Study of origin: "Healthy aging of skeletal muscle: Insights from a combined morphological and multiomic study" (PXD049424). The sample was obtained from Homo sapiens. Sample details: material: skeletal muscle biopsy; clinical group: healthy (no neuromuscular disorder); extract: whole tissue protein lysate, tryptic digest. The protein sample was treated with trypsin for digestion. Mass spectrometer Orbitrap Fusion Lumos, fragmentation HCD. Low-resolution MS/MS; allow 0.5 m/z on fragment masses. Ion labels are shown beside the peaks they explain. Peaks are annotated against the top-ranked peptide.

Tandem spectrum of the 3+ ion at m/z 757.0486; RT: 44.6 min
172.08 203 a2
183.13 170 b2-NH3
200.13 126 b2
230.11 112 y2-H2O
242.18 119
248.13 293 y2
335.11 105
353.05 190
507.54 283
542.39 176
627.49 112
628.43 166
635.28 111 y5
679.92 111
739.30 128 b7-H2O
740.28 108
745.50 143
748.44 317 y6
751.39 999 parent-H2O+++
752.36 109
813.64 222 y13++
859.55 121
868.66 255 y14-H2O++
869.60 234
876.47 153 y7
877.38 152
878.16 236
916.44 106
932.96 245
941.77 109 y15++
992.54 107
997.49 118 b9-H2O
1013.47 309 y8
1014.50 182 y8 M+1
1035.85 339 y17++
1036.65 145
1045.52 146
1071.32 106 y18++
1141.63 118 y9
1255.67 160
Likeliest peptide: QASTQQIEELKHQLEEETK
Est. probability: 0.99
Other candidates: n/a
Mods: none
Elemental formula: C95H157N27O37
Calculated mass: 2268.1234 Da
Error: +0.3 ppm
Share of listed intensity explained: 57%
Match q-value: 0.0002
Organism: Homo sapiens